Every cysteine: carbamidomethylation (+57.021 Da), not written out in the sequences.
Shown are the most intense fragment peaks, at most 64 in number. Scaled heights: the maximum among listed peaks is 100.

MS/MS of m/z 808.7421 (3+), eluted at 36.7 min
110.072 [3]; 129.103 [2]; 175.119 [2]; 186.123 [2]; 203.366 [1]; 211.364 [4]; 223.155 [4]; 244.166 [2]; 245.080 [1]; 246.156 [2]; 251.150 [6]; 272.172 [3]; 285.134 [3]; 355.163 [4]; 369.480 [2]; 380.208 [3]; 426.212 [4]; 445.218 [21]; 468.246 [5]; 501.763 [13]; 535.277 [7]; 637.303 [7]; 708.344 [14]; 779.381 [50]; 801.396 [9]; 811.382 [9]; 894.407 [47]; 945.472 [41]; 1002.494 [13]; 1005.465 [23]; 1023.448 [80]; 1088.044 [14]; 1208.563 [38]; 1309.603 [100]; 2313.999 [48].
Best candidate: HLFHPEQLITGKEDAANNYAR (confidence 99%)
Molecular formula: C107H162N32O33 | Precursor error: +2.6 ppm | Matched intensity: 77% | From protein: Tubulin alpha-8 chain (TUBA8, Q2HJB8) | Protein positions: 85-105 | Species: Bos taurus | Neutral mass: 2423.204 Da | Stretches of unproven order: H1-L2, F3-H4, P5-Q7, G11-K12, N17-Y19
Peak assignments:
110.072,H immonium
175.119,y1
186.123,int GK
223.155,a2
246.156,y2
251.150,b2
285.134,int FH
355.163,int PEQ
380.208,b3-18
445.218,b7^2
468.246,int PEQL
501.763,b8^2
535.277,b4
637.303,y5
708.344,y6
779.381,y7
894.407,y8
945.472,y17^2
1023.448,y9
1208.563,y11
1309.603,y12

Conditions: Sample source (organism): Bos taurus. The sample: material: purified brain tubulin; treatment: none (purified tubulin). Protease used: trypsin. For these measurements the instrument was Q Exactive HF.